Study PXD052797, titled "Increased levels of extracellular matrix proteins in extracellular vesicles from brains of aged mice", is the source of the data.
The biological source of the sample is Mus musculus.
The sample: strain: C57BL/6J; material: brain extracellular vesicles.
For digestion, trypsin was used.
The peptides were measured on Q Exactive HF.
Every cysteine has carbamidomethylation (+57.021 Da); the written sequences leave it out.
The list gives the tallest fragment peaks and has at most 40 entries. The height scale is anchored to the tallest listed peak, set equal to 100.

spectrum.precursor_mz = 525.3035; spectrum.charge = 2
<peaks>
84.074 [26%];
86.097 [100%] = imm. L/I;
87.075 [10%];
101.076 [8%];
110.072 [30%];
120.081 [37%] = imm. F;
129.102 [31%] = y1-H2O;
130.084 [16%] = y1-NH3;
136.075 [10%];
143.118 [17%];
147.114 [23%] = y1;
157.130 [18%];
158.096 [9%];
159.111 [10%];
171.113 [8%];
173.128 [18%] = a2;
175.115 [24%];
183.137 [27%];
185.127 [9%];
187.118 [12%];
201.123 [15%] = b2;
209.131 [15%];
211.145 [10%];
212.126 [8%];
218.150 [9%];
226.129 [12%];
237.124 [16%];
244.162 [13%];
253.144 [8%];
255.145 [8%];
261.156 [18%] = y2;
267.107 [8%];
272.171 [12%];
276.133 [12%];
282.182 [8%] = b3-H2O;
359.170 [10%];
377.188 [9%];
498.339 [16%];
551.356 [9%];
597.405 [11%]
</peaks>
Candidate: LSVFQTINK
Conf.: 90%
Precursor error: +0.7 ppm | Intensity explained: 40% | Bonds covered: 3 of 8 | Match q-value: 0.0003 | Measured neutral mass: 1048.592 Da